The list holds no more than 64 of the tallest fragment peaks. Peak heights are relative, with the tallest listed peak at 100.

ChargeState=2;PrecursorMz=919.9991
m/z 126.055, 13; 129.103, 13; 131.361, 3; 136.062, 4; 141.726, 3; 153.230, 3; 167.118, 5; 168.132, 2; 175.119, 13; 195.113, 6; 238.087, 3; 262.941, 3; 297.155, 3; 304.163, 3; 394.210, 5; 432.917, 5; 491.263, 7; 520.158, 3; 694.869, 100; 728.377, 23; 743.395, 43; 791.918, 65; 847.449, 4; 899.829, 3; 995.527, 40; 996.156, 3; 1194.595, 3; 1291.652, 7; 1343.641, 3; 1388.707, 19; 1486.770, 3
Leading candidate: KQPPPPAQPAVPSAPSGGR
ID confidence: highly likely, 90%
Mods: none; Formula: C81H131N25O24; Matched intensity: 80%; Observed mass: 1837.984 Da; Order not shown by the fragments: K1-Q2, P5-Q8, P9-V11, P12-G18
Fragment matches:
175.119 → y1
728.377 → y8
995.527 → y11
1388.707 → y15
694.869 → y15++
743.395 → y16++
791.918 → y17++
847.449 → y18-NH3++
167.118 → internal-PP-CO
195.113 → internal-PP
297.155 → internal-PAQ
394.210 → internal-PPAQ
491.263 → internal-PPPAQ

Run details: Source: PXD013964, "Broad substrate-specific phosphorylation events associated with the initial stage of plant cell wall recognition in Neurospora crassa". Sampled organism(s): Neurospora crassa. Sample details: strain: FGSC 2489; genotype: wild type; medium: Vogel's salts, pre-grown on 2% sucrose; treatment: cellobiose; dose: 0.5%; time: 2 minute. The protease used was trypsin. The data come from Q Exactive.